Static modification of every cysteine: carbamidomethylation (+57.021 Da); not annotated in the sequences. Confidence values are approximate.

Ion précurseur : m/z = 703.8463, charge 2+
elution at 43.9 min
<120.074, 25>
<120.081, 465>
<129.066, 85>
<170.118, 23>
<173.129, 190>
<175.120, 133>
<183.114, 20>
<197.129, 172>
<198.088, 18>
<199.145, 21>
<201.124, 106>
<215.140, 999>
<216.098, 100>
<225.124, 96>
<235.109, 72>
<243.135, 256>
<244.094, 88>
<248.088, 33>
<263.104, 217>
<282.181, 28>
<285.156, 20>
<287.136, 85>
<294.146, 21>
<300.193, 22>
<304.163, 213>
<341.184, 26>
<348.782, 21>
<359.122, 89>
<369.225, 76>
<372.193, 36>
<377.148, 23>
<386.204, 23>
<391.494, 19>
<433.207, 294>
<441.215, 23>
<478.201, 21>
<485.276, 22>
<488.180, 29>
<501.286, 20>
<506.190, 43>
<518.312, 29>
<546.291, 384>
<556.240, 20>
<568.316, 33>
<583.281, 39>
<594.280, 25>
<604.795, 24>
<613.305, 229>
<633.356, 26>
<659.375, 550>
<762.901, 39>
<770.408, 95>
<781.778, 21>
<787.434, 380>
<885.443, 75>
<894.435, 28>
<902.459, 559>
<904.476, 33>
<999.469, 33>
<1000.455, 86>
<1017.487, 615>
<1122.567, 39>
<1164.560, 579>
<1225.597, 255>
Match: EIFDN[Deamidated]QLLEER - very strong
PTMs: deamidation on N5; Formula: C61H95N15O23; Calculated mass: 1405.6725 Da; Precursor mass error: +3.9 ppm; Cleavages seen: 9 of 10; Precursor neutral mass: 1405.678 Da; Stretches of unproven order: E1-I2
Peaks accounted for:
<120.074, 25> [?]
<120.081, 465> [imm F]
<129.066, 85> [?]
<170.118, 23> [?]
<173.129, 190> [?]
<175.120, 133> [y1]
<183.114, 20> [?]
<197.129, 172> [?]
<198.088, 18> [?]
<199.145, 21> [?]
<201.124, 106> [?]
<215.140, 999> [a2]
<216.098, 100> [int(N[Deamidated]Q-CO)]
<225.124, 96> [b2-H2O]
<235.109, 72> [int(FD-CO)]
<243.135, 256> [b2]
<244.094, 88> [int(N[Deamidated]Q)]
<248.088, 33> [?]
<263.104, 217> [int(FD)]
<282.181, 28> [?]
<285.156, 20> [?]
<287.136, 85> [y2-NH3]
<294.146, 21> [?]
<300.193, 22> [?]
<304.163, 213> [y2]
<341.184, 26> [?]
<348.782, 21> [?]
<359.122, 89> [int(DN[Deamidated]Q)]
<369.225, 76> [?]
<372.193, 36> [b3-H2O]
<377.148, 23> [?]
<386.204, 23> [?]
<391.494, 19> [?]
<433.207, 294> [y3]
<441.215, 23> [?]
<478.201, 21> [?]
<485.276, 22> [?]
<488.180, 29> [?]
<501.286, 20> [?]
<506.190, 43> [int(FDN[Deamidated]Q)]
<518.312, 29> [?]
<546.291, 384> [y4]
<556.240, 20> [?]
<568.316, 33> [?]
<583.281, 39> [?]
<594.280, 25> [?]
<604.795, 24> [?]
<613.305, 229> [?]
<633.356, 26> [?]
<659.375, 550> [y5]
<762.901, 39> [?]
<770.408, 95> [y6-NH3]
<781.778, 21> [?]
<787.434, 380> [y6]
<885.443, 75> [y7-NH3]
<894.435, 28> [?]
<902.459, 559> [y7]
<904.476, 33> [?]
<999.469, 33> [y8-H2O]
<1000.455, 86> [y8-NH3]
<1017.487, 615> [y8]
<1122.567, 39> [?]
<1164.560, 579> [y9]
<1225.597, 255> [?]

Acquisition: In terms of species, the sample is from Homo sapiens. For digestion, trypsin was used. MS2 fragmentation method: HCD.